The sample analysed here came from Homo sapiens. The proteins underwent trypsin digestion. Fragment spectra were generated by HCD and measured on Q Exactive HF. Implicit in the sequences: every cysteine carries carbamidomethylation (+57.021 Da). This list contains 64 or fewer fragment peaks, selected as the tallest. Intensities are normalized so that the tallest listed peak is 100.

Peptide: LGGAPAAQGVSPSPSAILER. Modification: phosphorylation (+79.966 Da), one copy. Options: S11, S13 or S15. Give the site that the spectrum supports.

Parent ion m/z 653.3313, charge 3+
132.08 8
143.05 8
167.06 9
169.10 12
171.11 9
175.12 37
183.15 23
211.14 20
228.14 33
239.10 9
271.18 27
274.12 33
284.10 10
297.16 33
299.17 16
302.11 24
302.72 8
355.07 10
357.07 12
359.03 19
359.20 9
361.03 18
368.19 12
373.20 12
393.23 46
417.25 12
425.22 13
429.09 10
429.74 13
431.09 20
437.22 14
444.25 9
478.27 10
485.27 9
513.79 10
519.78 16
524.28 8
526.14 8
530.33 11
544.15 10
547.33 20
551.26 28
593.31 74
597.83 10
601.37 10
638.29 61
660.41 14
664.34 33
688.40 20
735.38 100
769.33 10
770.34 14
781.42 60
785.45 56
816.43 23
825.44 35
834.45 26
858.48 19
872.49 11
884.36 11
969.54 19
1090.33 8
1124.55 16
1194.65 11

There is a fit between y9(2+) at 485.27, y8 at 872.49 and y9 at 969.54 and S11, and none between y9(2+) at 485.27, y8 at 872.49 and y9 at 969.54 and S13. Ion(s) y7(2+) at 393.23, y6 at 688.40 and y7 at 785.45: match for S11, no match for S15. Modification site S11, peptide LGGAPAAQGVS[Phospho]PSPSAILER.

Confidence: 99%
Fragment ions: 171.11 -> b2; 175.12 -> y1; 228.14 -> b3; 271.18 -> a4; 297.16 -> int. GAPA; 299.17 -> b4; 368.19 -> int. PAAQ; 393.23 -> y7(2+); 417.25 -> y3; 425.22 -> int. PAAQG; 485.27 -> y9(2+); 519.78 -> y10-H3PO4(2+); 524.28 -> int. PAAQGV; 530.33 -> y4; 597.83 -> y12-H3PO4(2+); 601.37 -> y5; 688.40 -> y6; 781.42 -> y16-H3PO4(2+); 785.45 -> y7; 872.49 -> y8; 969.54 -> y9; 1194.65 -> y12-H3PO4